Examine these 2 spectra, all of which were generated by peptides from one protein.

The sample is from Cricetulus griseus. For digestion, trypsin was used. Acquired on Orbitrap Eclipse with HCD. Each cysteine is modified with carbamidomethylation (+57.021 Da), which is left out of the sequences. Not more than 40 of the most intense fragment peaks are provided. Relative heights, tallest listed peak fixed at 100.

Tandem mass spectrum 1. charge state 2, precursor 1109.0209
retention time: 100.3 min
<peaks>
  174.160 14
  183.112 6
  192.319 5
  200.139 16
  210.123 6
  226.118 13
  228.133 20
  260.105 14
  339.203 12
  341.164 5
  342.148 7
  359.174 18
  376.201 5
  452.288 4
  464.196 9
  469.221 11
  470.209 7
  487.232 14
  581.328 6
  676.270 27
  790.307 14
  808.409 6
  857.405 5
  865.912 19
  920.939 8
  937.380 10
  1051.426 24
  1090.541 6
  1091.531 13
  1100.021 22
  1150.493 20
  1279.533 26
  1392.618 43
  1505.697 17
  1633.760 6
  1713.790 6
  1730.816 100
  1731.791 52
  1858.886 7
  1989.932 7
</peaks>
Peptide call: QVMQPQILEVNFNPDCER
ID confidence: firm
Could also be: nothing close
Fragment annotation: 464.196 is y3; 676.270 is y5; 790.307 is y6; 937.380 is y7; 1051.426 is y8; 1150.493 is y9; 1279.533 is y10; 1392.618 is y11; 1505.697 is y12; 1633.760 is y13; 1730.816 is y14; 865.912 is y14++; 1858.886 is y15; 228.133 is b2; 359.174 is b3; 487.232 is b4; 1713.790 is y14-NH3; 857.405 is y14-NH3++; 920.939 is y15-H2O++; 210.123 is b2-H2O; 341.164 is b3-H2O; 342.148 is b3-NH3; 469.221 is b4-H2O; 470.209 is b4-NH3; 200.139 is a2; 1100.021 is prec-H2O++; 226.118 is internal QP; 260.105 is internal MQ; 339.203 is internal PQI; 452.288 is internal PQIL; 581.328 is internal PQILE

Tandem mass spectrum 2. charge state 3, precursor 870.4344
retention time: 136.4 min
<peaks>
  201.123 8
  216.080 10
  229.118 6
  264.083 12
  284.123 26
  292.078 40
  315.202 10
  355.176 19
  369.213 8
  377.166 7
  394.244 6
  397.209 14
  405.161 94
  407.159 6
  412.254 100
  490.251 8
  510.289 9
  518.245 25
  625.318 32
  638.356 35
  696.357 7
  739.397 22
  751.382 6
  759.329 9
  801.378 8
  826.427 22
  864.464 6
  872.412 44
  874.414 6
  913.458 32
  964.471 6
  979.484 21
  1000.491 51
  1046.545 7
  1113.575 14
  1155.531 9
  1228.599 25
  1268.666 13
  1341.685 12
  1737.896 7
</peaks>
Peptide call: CMLLPWAPADLLDLSSSTPEPPAK
ID confidence: firm
Could also be: nothing close
Fragment annotation: 315.202 is y3; 412.254 is y4; 739.397 is y7; 826.427 is y8; 913.458 is y9; 1000.491 is y10; 1113.575 is y11; 1228.599 is y12; 1341.685 is y13; 1737.896 is y17; 292.078 is b2; 405.161 is b3; 518.245 is b4; 801.378 is b6; 872.412 is b7; 1155.531 is b10; 201.123 is y2-NH3; 394.244 is y4-H2O; 264.083 is a2; 377.166 is a3; 490.251 is a4; 229.118 is internal DL; 284.123 is internal PAD; 355.176 is internal PWA; 397.209 is internal PADL; 510.289 is internal PADLL; 625.318 is internal PADLLD

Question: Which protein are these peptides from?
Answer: Tubulin tyrosine ligase-like family, member 12 (Ttll12, G3HXU0).

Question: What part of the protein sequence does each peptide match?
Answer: CMLLPWAPADLLDLSSSTPEPPAK (265-288), QVMQPQILEVNFNPDCER (608-625).

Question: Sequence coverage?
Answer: 42 of the 655 residues, or 6%.